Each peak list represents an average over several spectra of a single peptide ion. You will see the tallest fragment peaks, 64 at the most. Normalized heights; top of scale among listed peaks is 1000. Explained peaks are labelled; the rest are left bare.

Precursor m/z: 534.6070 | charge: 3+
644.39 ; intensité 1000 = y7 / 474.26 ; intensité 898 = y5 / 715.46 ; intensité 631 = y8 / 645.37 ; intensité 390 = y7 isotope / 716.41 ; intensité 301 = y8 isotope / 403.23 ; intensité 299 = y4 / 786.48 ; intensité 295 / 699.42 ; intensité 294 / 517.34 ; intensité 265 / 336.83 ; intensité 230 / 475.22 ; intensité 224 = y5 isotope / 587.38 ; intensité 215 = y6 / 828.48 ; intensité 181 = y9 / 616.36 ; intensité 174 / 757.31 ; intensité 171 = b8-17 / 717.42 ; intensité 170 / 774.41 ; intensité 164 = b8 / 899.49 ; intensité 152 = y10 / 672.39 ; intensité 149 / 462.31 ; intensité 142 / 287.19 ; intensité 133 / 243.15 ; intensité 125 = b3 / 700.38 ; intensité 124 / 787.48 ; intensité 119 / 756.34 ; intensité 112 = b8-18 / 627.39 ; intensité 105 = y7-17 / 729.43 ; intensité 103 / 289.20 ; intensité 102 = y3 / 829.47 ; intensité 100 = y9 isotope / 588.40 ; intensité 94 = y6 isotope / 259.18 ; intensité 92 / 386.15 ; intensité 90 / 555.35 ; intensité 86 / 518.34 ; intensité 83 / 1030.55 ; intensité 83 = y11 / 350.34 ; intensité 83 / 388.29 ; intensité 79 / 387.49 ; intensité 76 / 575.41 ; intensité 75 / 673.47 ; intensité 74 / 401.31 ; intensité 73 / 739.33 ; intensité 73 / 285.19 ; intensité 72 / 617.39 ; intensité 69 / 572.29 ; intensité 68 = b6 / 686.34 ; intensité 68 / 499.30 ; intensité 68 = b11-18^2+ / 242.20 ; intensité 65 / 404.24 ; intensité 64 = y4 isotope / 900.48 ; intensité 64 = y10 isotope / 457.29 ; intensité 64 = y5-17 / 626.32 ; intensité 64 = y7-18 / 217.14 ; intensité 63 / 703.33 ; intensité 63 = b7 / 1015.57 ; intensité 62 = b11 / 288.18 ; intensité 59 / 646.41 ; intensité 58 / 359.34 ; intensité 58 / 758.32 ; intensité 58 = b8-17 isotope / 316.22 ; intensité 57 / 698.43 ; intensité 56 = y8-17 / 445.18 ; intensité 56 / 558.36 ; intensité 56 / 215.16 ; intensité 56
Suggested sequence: GNASEIMALAGIANGGR
Chance of being right: 0.99
Other candidates: none close
Formula: C65H112N22O23S; Monoisotopic mass: 1600.7991 Da; Intensity explained: 61%; Bonds covered: 10 of 16; Protein: Hydroxyethylthiazole kinase (thiM, P76423); Taxon: Escherichia coli

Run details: Origin (species): Escherichia coli. Fragmentation type: HCD. Expect fragment mass errors of up to 0.5 m/z.